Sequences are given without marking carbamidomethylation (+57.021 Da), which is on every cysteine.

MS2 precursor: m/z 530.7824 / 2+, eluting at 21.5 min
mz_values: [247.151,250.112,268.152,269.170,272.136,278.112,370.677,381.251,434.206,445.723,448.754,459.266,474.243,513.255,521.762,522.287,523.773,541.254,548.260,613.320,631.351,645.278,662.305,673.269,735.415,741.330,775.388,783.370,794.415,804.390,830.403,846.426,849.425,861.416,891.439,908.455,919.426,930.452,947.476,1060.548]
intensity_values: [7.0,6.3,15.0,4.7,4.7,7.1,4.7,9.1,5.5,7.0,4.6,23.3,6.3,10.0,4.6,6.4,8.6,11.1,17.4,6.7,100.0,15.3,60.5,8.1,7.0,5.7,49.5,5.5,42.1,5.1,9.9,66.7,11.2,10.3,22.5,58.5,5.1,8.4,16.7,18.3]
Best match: LTALNNGMAR
Posterior probability: 99%
Competing matches: none
PTMs: none | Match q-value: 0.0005 | Measured neutral mass: 1059.550 Da | Residues whose order the peaks leave open: N6-R10
Explained peaks: {"381.251": "b4-H2O", "474.243": "y9++", "548.260": "y5", "645.278": "y6-NH3", "662.305": "y6", "775.388": "y7", "846.426": "y8", "930.452": "y9-NH3", "947.476": "y9"}

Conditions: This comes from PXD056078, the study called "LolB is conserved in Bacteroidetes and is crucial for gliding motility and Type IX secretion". The analysed material came from Flavobacterium johnsoniae. Digestion protease: trypsin. Acquisition instrument: timsTOF Pro.